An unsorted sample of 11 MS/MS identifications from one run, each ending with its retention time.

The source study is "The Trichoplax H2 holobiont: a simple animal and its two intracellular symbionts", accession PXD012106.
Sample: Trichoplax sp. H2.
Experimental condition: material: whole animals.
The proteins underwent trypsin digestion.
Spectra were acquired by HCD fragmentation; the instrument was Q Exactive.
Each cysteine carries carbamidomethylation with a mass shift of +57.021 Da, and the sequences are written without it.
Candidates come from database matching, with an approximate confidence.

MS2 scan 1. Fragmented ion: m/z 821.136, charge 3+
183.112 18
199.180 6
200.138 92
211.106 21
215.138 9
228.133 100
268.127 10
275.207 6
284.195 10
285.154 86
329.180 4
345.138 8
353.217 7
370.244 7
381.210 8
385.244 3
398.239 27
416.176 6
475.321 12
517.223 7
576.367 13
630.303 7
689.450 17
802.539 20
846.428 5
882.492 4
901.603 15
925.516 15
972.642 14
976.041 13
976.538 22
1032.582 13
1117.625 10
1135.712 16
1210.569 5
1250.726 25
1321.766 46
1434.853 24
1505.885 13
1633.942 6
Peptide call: NLGLLTSEQALADYAVLLTSLKK [99%]
Peak identities: 228.13: b2, 200.14: a2, 285.15: b3, 1321.77: y12, 398.24: b4, 1250.73: y11, 1434.85: y13, 976.54: y18^2+i, 211.11: b2-NH3, 802.54: y7, 689.45: y6, 1135.71: y10, 901.60: y8, 925.52: y17^2, 972.64: y9, 1505.89: y14, 1032.58: y19^2, 576.37: y5, 976.04: y18^2, 475.32: y4, 284.20: int LGL, 1117.63: y21^2, 268.13: b3-NH3, 215.14: int LT, 345.14: int SEQ, 381.21: b4-NH3, 370.24: a4, 416.18: int SEQA, 275.21: y2, 1633.94: y15, 385.24: int GLLT
Elution time: 420.2 minutes

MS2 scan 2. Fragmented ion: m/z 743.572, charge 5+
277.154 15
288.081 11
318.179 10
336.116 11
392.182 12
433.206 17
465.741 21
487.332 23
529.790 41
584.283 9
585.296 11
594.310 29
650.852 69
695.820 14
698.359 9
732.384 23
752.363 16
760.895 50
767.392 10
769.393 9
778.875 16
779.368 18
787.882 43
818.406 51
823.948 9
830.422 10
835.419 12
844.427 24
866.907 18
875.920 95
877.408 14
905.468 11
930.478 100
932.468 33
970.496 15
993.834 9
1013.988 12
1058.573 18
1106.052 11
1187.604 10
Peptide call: FGLDSNTAAFTGHAIALYLDDGYLEKPCADAIKR [99%]
Peak identities: 930.48: y8, 875.92: y15^2, 650.85: y11^2, 818.41: y14^2, 760.90: y13^2, 787.88: b16^2, 529.79: y9^2, 932.47: y16^2, 594.31: y10^2, 844.43: b17^2, 487.33: y4, 732.38: y12^2, 465.74: y8^2, 1058.57: y9, 779.37: b16-NH3^2, 866.91: y15-H2O^2, 433.21: b4, 752.36: b15^2, 778.88: b16-H2O^2, 277.15: int LY, 695.82: b14^2, 877.41: b9, 392.18: int YLD, 835.42: b17-H2O^2, 1013.99: y17^2, 288.08: int DDG, 336.12: int DGY, 1106.05: y19^2, 318.18: b3, 1187.60: y10, 584.28: y15^3, 993.83: y27^3
Elution time: 414.1 minutes

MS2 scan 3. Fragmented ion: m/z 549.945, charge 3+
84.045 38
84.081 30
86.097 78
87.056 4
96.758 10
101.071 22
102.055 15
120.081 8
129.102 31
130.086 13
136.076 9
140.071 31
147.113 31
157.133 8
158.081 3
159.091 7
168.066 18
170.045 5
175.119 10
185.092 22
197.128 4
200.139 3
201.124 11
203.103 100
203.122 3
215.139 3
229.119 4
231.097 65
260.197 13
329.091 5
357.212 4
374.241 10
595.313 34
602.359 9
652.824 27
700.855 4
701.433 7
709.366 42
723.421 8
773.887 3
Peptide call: TEIDSRDESLQNLK [99%]
Peak identities: 203.10: a2, 86.10: immonium L/I, 231.10: b2, 709.37: y12^2, 84.05: immonium E-H2O, 595.31: y10^2, 129.10: y1-H2O, 147.11: y1, 84.08: immonium K-NH3, 652.82: y11^2, 101.07: immonium Q, 102.06: immonium E, 130.09: y1-NH3, 260.20: y2, 201.12: int SL, 374.24: y3, 229.12: int ID, 87.06: immonium N, 700.86: y12-NH3^2, 357.21: y3-NH3, 773.89: y13^2
Elution time: 100.5 minutes

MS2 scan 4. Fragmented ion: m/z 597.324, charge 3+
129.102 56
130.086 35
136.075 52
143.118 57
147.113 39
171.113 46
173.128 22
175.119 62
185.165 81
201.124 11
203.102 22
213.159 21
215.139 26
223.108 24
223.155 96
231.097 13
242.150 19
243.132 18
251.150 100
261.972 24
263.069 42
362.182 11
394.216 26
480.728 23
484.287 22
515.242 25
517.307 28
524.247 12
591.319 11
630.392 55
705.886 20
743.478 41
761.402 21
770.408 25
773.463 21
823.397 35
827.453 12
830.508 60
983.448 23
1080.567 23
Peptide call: HLEINTDHSIIQTLR [99%]
Peak identities: 251.15: b2, 223.16: a2, 175.12: y1, 830.51: y7, 630.39: y5, 743.48: y6, 823.40: b7, 517.31: y4, 215.14: int TL, 770.41: y13^2, 515.24: b9-H2O^2, 480.73: b8^2, 173.13: int SI-CO, 484.29: y8^2, 761.40: y13-H2O^2, 705.89: y12^2, 242.15: int IQ, 243.13: int LE, 524.25: b9^2, 591.32: p-H2O^3, 201.12: int SI, 362.18: b3-H2O
Elution time: 158.2 minutes

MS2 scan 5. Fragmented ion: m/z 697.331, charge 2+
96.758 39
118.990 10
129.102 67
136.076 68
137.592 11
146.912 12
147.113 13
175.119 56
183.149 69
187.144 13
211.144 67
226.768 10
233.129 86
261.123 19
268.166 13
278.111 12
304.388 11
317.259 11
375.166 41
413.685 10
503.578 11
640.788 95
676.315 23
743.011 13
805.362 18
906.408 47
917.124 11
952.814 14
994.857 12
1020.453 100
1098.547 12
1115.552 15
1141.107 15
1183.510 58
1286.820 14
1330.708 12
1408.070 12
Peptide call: LPYNTECQNVR [99%]
Peak identities: 1020.45: y8, 640.79: y10^2, 233.13: int PY-CO, 183.15: a2, 136.08: immonium Y, 211.14: b2, 1183.51: y9, 175.12: y1, 906.41: y7, 375.17: int PYN, 676.32: y5, 261.12: int PY, 805.36: y6, 278.11: int YN
Elution time: 79.9 minutes

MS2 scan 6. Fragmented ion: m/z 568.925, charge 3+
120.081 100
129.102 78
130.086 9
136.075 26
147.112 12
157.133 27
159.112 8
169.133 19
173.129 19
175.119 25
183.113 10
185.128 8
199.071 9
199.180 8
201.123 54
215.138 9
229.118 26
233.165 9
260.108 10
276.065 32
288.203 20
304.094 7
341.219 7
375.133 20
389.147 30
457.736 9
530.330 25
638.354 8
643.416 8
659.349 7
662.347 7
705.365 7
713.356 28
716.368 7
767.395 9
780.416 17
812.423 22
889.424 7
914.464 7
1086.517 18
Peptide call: VCDLMGDFEDFTKK [99%]
Peak identities: 120.08: immonium F, 129.10: y1-H2O, 389.15: int CDL, 375.13: b3, 1086.52: y9, 147.11: y1, 260.11: b2, 130.09: y1-NH3, 457.74: y7^2, 767.40: y6, 638.35: y5, 914.46: y7
Elution time: 387.1 minutes

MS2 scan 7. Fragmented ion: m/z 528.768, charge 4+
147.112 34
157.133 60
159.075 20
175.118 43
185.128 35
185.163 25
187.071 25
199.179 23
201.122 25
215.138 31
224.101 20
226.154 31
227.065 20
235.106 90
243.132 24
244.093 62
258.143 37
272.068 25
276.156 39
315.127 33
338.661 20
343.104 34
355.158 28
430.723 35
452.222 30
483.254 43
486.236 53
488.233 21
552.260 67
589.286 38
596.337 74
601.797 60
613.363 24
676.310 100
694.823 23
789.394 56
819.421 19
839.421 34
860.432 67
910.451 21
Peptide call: KPQEIQDAVDQALSHYNR [99%]
Peak identities: 676.31: y5, 596.34: b5, 860.43: y7, 552.26: y9^2, 244.09: int QD, 601.80: y10^2, 157.13: int AL-CO, 789.39: y6, 486.24: y8-NH3^2, 175.12: y1, 483.25: b4, 589.29: y4, 430.72: y7^2, 185.13: int AL, 839.42: b7, 315.13: int QDA, 226.15: b2, 215.14: int EI-CO, 452.22: y3, 355.16: int PQE, 187.07: int DA, 201.12: int LS, 243.13: int EI, 694.82: y12^2, 910.45: b8, 159.08: int DA-CO, 338.66: y5^2
Elution time: 393.9 minutes

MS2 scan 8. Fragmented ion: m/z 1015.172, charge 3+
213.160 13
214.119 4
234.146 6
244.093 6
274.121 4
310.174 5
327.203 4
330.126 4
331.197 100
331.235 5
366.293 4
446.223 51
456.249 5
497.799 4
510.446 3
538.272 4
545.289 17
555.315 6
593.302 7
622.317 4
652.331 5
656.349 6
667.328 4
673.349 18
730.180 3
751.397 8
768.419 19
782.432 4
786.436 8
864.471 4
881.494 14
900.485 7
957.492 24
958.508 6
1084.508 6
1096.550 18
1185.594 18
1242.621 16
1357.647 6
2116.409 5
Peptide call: IVENVNVIIATYNDENGPMGNIQVDPSK [98%]
Peak identities: 331.20: y3, 446.22: y4, 957.49: y9, 768.42: b7, 1185.59: y11, 673.35: y6, 545.29: y5, 1242.62: y12, 881.49: b8, 213.16: b2, 751.40: b7-NH3, 786.44: y7, 900.49: y8, 593.30: y11^2, 234.15: y2, 555.32: b5, 244.09: int EN, 456.25: b4, 652.33: b6-NH3, 214.12: int NV, 864.47: b8-NH3, 327.20: int NVI
Elution time: 361.2 minutes

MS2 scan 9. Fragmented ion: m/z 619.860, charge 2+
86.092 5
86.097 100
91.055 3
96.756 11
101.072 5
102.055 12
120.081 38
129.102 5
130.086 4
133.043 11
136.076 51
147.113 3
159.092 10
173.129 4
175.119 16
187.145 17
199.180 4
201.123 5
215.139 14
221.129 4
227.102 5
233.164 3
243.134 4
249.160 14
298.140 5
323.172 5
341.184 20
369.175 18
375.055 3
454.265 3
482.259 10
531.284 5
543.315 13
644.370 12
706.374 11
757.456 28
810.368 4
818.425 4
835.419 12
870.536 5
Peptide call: [-17.0265]-QGSIILLENLR [99%]
Peak identities: 86.10: immonium L/I, 757.46: y6, 341.18: a4, 369.18: b4, 175.12: y1, 644.37: y5, 102.06: immonium E, 482.26: b5, 870.54: y7, 101.07: immonium Q, 531.28: y4, 454.27: a5
Elution time: 341.8 minutes

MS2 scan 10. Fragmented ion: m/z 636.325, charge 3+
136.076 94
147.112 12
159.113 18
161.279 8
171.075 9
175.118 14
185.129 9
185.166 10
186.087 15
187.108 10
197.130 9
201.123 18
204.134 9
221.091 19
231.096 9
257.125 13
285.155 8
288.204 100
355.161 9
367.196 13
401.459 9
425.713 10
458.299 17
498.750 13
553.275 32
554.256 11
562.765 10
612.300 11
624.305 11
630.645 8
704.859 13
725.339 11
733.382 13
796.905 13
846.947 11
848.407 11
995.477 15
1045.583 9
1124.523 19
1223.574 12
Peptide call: QSVGQAIVEFDSKDDLR [90%]
Peak identities: 288.20: y2, 553.28: b6-H2O, 1124.52: y9, 159.11: int SV-CO, 186.09: int GQ, 995.48: y8, 175.12: y1, 257.13: int GQA, 733.38: y6, 796.91: y14^2, 367.20: y6^2, 1223.57: y10, 848.41: y7, 612.30: y10^2, 554.26: b6-NH3, 562.77: y9^2, 187.11: int SV, 355.16: b4-NH3, 185.13: int AI, 285.16: int VGQ, 630.65: p-NH3^3
Elution time: 327.0 minutes

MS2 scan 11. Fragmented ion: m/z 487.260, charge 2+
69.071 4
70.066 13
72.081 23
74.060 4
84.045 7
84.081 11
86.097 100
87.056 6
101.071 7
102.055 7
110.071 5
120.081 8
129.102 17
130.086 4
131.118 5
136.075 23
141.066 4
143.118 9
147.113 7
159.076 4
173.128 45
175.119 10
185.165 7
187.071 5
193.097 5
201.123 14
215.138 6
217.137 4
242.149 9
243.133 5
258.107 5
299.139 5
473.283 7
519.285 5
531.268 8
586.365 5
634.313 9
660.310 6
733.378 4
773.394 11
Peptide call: TVLEMQPR [98%]
Peak identities: 86.10: immonium L/I, 173.13: a2, 72.08: immonium V, 201.12: b2, 70.07: immonium P, 773.39: y6, 175.12: y1, 531.27: y4, 102.06: immonium E, 101.07: immonium Q, 84.05: immonium E-H2O, 660.31: y5, 215.14: int LE-CO, 243.13: int LE, 74.06: a1
Elution time: 96.1 minutes